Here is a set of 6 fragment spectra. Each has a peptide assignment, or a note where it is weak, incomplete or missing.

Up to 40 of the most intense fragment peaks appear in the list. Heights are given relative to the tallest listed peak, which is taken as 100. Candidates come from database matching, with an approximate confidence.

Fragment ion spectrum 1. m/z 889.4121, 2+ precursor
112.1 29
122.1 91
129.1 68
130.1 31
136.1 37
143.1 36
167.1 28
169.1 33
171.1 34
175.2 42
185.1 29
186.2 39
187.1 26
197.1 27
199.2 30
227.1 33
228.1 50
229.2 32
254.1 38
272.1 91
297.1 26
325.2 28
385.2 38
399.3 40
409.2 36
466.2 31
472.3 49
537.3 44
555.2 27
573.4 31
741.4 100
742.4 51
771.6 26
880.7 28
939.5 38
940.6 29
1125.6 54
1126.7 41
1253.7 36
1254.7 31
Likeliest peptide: GLGAGAGAGEES[+79.9663]PATSLPR
Estimated confidence: confident, 99%
Runners-up: -
Modifications: phosphorylation on S12 | Elemental formula: C70H117N22O30P | Error: +3.0 ppm | Intensity explained: 53% | Organism: Homo sapiens
Fragment annotation: {"a2": 143.1, "b2": 171.1, "y1": 175.2, "b3": 228.1, "y2-H2O": 254.1, "y2": 272.1, "y3": 385.2, "b6-H2O": 409.2, "b7-H2O": 466.2, "y4": 472.3, "b8-H2O": 537.3, "b8": 555.2, "y5": 573.4, "y7": 741.4, "y7 13C": 742.4, "prec-H2O^2": 880.7, "y9-H3PO4 or b12-H3PO4": 939.5, "y11-H3PO4": 1125.6, "y11-H3PO4 13C": 1126.7}

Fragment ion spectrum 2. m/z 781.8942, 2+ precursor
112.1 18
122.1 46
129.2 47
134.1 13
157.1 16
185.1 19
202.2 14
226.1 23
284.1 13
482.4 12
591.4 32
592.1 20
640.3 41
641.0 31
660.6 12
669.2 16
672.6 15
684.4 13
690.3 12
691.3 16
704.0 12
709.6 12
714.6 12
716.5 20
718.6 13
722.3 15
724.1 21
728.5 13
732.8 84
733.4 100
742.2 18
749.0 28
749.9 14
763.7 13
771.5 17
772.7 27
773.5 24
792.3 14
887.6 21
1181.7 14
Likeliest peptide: no peptide assigned

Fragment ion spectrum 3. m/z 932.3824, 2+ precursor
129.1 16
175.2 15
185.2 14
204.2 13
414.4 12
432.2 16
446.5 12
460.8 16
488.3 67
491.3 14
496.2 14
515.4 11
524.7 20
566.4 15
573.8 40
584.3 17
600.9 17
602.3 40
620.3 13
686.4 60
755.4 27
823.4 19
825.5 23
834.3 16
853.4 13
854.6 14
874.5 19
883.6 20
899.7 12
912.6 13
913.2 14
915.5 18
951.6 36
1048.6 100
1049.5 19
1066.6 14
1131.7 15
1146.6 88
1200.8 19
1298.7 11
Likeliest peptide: FGS[+79.9663]TGSTPPVS[+79.9663]PTPSER
Estimated confidence: tentative, 45%
Runners-up: FGST[+79.9663]GSTPPVS[+79.9663]PTPSER (doubtful, 35%); FGSTGST[+79.9663]PPVS[+79.9663]PTPSER (doubtful, 10%); FGSTGS[+79.9663]TPPVS[+79.9663]PTPSER (doubtful, 5%)
The peaks do not settle the modification site.
Organism: Homo sapiens
Fragment annotation (best match): {"y1": 175.2, "b5-H3PO4": 432.2, "y4": 488.3, "y10^2": 573.8, "b7-H3PO4": 620.3, "y6": 686.4, "y7-H3PO4": 755.4, "y7": 853.4, "y8-H3PO4": 854.6, "prec-H3PO4^2": 883.6, "y9-H3PO4": 951.6, "y10-H3PO4": 1048.6, "y9": 1049.5, "y10": 1146.6}

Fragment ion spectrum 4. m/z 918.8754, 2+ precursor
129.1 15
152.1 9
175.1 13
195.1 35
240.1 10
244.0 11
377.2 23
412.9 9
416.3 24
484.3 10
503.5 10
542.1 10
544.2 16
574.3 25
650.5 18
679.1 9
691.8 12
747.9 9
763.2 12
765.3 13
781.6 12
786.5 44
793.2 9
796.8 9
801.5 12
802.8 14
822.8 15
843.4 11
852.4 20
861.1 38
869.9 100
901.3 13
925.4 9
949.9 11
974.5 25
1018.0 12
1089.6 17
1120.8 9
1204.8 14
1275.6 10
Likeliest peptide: HGS[+79.9663]LSADDSTPDASPGSR
Estimated confidence: leaning, 65%
Runners-up: HGSLS[+79.9663]ADDSTPDASPGSR (doubtful, 30%)
The peaks do not settle the modification site.
Organism: Homo sapiens
Fragment annotation (best match): {"y1": 175.1, "b2": 195.1, "b4-H3PO4": 377.2, "y4": 416.3, "y5": 503.5, "b5-H2O": 544.2, "y6": 574.3, "b7-H3PO4": 650.5, "b8-H3PO4": 765.3, "y8": 786.5, "y17-H3PO4^2": 801.5, "b9-H3PO4": 852.4, "prec-H3PO4^2": 869.9, "y10": 974.5, "y11": 1089.6, "y13": 1275.6}

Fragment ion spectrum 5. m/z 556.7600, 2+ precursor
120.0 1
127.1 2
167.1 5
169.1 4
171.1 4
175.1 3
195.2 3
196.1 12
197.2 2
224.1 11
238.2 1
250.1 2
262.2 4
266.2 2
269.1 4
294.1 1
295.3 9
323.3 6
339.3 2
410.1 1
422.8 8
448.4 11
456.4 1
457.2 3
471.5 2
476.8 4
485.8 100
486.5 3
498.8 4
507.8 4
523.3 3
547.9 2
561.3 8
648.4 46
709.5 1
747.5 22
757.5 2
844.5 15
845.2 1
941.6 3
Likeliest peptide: TS[+79.9663]PVSLWSR
Estimated confidence: fairly confident, 95%
Runners-up: -
Modifications: phosphorylation on S2 | Elemental formula: C46H74N13O17P | Error: -0.8 ppm | Intensity explained: 40% | Organism: Homo sapiens
Fragment annotation: {"b2-H3PO4": 171.1, "y1": 175.1, "y2": 262.2, "b2": 269.1, "y7^2": 422.8, "y3": 448.4, "y8-H3PO4^2": 457.2, "prec-H2O^2": 547.9, "y4": 561.3, "y5": 648.4, "y6": 747.5, "y7": 844.5}

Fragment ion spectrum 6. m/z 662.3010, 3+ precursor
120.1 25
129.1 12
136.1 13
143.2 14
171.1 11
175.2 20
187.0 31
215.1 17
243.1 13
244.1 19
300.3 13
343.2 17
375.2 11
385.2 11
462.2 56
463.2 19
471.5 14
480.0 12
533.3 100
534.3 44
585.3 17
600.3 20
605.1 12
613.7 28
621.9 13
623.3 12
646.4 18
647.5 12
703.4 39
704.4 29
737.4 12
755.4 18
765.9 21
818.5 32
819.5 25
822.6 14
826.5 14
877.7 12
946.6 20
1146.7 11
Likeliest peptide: LEGLGS[+79.9663]SEADQDGLASTVR
Estimated confidence: tentative, 50%
Runners-up: LEGLGSS[+79.9663]EADQDGLASTVR (tentative, 50%)
The peaks do not settle the modification site.
Organism: Homo sapiens
Fragment annotation (best match): {"y1": 175.2, "a2": 215.1, "b2": 243.1, "b3": 300.3, "y3": 375.2, "a4": 385.2, "y4": 462.2, "y4 13C": 463.2, "b10-H3PO4^2": 471.5, "y5": 533.3, "y5 13C": 534.3, "y6": 646.4, "y7": 703.4, "b8-H3PO4": 755.4, "y8": 818.5, "b9-H3PO4": 826.5, "y9": 946.6}

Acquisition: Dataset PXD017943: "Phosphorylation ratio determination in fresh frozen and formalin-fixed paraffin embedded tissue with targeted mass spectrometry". Organism: Homo sapiens. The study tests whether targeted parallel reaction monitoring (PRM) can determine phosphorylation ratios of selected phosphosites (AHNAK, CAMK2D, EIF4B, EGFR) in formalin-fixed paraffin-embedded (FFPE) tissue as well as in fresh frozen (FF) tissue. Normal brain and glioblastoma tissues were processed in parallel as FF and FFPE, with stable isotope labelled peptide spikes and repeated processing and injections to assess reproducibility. Which instrument? Orbitrap Fusion Lumos. Fragment masses are of low resolution, good to about 0.5 m/z.